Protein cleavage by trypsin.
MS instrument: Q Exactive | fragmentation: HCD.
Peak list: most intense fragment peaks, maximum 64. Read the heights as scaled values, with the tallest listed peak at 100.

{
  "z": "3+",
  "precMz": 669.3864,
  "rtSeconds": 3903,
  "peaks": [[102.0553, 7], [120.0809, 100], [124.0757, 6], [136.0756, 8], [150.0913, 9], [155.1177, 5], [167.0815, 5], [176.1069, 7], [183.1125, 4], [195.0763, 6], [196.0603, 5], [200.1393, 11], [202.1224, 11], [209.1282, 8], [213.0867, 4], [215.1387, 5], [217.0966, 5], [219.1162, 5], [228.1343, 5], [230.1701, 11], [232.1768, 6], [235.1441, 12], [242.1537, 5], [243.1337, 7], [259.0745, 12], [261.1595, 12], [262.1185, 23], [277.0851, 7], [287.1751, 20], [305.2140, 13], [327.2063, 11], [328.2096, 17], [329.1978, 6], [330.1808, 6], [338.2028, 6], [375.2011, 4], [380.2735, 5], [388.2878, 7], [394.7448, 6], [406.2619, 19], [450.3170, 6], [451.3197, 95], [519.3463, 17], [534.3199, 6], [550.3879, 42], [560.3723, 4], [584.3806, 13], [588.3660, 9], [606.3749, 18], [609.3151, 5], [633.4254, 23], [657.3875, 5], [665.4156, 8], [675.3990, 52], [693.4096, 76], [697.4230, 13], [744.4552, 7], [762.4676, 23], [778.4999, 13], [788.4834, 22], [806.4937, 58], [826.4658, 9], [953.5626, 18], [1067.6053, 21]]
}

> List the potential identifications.
  [TMTpro]-TLSSIFNIEM[Oxidation]VK[TMTpro] (0.99)

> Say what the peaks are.
imm. E 102.0553
imm. F 120.0809
internal-NI-CO 200.1393
internal-IE-CO 215.1387
internal-NI 228.1343
internal-IE 243.1337
internal-EM[Oxidation]-H2O 259.0745
internal-IF 261.1595
internal-FN 262.1185
internal-EM[Oxidation] 277.0851
whole tag 305.2140
internal-IFN 375.2011
b1 406.2619
y1 451.3197
b2 519.3463
y2 550.3879
b3-H2O 588.3660
b3 606.3749
y3-CH4SO 633.4254
a4 665.4156
b4-H2O 675.3990
b4 693.4096
y3 697.4230
y4-CH4SO 762.4676
a5 778.4999
b5-H2O 788.4834
b5 806.4937
y4 826.4658
b6 953.5626
b7 1067.6053

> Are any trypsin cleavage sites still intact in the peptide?
There are none.

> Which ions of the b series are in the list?
b1, b2, b3, b4, b5, b6 and b7.